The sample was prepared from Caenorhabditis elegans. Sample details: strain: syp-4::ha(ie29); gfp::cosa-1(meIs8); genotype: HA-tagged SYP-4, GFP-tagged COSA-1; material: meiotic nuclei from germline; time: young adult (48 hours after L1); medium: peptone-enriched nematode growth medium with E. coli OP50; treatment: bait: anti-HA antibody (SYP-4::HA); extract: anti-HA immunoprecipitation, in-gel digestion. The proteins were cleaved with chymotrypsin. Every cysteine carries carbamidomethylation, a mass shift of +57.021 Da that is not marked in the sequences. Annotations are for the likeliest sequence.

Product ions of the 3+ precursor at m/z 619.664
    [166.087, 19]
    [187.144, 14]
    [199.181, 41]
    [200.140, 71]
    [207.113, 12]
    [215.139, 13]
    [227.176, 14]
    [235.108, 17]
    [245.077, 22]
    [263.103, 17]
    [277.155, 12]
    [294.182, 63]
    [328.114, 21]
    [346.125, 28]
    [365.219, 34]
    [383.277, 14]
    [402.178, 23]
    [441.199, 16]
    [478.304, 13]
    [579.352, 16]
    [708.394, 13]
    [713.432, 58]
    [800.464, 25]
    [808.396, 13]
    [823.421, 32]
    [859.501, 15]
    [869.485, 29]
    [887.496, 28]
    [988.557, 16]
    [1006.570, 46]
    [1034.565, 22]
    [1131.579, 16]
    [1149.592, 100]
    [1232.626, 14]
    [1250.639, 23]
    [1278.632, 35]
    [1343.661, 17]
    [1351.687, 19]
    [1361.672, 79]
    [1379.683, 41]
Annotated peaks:
ion	m/z
b10	1149.592
b12-H2O	1361.672
int(AK)	200.140
y2	294.182
b6	713.432
a9	1006.570
a2	199.181
b12	1379.683
b11	1278.632
y3	365.219
y7	823.421
b8-H2O	869.485
b8	887.496
int(DET)	346.125
b7	800.464
a11	1250.639
b9	1034.565
int(DE)	245.077
int(DET-H2O)	328.114
a12	1351.687
y1	166.087
int(SF)	235.108
int(FD)	263.103
y5	579.352
b10-H2O	1131.579
a8	859.501
b2	227.176
b3	383.277
int(TI-CO)	187.144
y6	708.394
y4	478.304
int(TI)	215.139
int(SF-CO)	207.113
y2-NH3	277.155
Interpretation: IIRKSDSSFDETIAKF (confident)
Modified residues: none
Source protein: Protein disulfide-isomerase 1 (pdi-1, Q17967)
Residues: 260-275
Organism: Caenorhabditis elegans
Observed mass: 1855.970 Da
Order not fixed by the main ion series: K4-D6